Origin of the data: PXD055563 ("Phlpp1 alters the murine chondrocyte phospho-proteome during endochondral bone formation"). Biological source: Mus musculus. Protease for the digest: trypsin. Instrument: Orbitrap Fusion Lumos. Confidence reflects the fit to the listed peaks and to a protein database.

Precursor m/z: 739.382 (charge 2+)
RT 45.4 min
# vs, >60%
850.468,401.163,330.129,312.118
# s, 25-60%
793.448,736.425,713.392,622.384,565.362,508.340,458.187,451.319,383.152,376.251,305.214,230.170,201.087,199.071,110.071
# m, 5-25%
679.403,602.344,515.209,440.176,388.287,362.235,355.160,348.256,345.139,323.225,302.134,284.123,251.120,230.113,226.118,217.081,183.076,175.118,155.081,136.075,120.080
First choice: [Acetyl]-ASEAGGIGGGGGGGK[TMTpro], 99%
Modifications: acetylation on the N-terminus and a TMTpro tag on K15
Intensity explained: 72%
Source protein: Nuclear pore complex protein Nup153 (Nup153, E9Q3G8)
Position in protein: 2-16
Organism: Mus musculus
Precursor neutral mass: 1476.749 Da
Ions assigned:
y1 +K[TMTpro]	451.319
y2 +G	508.340
y3 +G	565.362
y4 +G	622.384
y5 +G	679.403
y6 +G	736.425
y7 +G	793.448
y8 +G	850.468
b2 +[Acetyl]-AS	201.087
b3 +E	330.129
b4 +A	401.163
b5 +G	458.187
b6 +G	515.209
b2-18	183.076
b3-18	312.118
b4-18	383.152
b5-18	440.176
a3	302.134
internal SE-18	199.071
internal SE	217.081
internal SEAG	345.139
intact tag	305.214